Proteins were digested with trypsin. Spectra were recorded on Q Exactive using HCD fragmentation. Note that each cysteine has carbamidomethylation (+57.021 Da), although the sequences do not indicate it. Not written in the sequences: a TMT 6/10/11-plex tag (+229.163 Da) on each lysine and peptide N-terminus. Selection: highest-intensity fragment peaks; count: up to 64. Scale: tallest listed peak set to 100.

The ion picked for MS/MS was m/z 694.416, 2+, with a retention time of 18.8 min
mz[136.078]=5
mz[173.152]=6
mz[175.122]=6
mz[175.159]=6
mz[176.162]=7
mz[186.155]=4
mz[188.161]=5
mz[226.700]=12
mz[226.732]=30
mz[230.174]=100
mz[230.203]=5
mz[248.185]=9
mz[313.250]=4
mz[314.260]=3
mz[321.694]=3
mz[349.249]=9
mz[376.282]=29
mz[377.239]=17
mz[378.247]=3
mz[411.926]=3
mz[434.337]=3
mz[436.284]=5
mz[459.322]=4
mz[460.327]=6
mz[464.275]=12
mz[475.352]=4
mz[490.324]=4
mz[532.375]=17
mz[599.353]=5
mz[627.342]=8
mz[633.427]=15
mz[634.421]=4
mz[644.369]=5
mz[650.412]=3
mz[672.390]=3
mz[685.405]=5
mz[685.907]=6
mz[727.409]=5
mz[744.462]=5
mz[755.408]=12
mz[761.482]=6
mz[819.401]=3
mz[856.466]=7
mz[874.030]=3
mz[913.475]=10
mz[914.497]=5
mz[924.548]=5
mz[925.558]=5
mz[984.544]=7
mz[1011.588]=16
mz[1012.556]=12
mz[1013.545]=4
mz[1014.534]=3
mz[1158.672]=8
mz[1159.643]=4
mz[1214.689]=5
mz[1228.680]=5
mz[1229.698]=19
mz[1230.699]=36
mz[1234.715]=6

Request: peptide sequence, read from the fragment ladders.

At charge 2+, a precursor m/z of 694.416 gives a neutral mass of 1386.817 Da.

y series, reading in from the C-terminus, initial value water plus a proton (19.018):
y1 376.282: +357.264 = K(+229.16)
y2 475.352: +99.070 = V
y3 532.375: +57.023 = G
y4 633.427: +101.052 = T
y5 761.482: +128.055 = Q
y6 924.548: +163.066 = Y
y7 1011.588: +87.040 = S
Step from the last y ion to MH+: 376.24 = F with the terminal +229.16

b ladder (N-terminus first), start = proton (1.007):
b1 377.239: +376.232 = F with the terminal +229.16
b2 464.275: +87.036 = S
b3 627.342: +163.067 = Y
b4 755.408: +128.066 = Q
b5 856.466: +101.058 = T
b6 913.475: +57.009 = G
b7 1012.556: +99.081 = V
How far from the last b ion to MH+ minus water? 357.26 = K(+229.16)

The matching sequence is FSYQTGVK, which has a calculated mass of 1386.791 Da.

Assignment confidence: 99%
Assigned peaks:
230.174  tag ion
376.282  y1
532.375  y3
377.239  b1
1011.588  y7
633.427  y4
464.275  b2
755.408  b4
1012.556  b7
913.475  b6
349.249  a1
627.342  b3
984.544  a7
856.466  b5
761.482  y5
685.907  precursor-NH3++
727.409  a4
136.078  imm Y
685.405  precursor-H2O++
599.353  a3
436.284  a2
925.558  y6 13C
924.548  y6
744.462  y5-NH3
475.352  y2
1013.545  b7 13C
634.421  y4 13C
1014.534  b7 13C2
378.247  b1 13C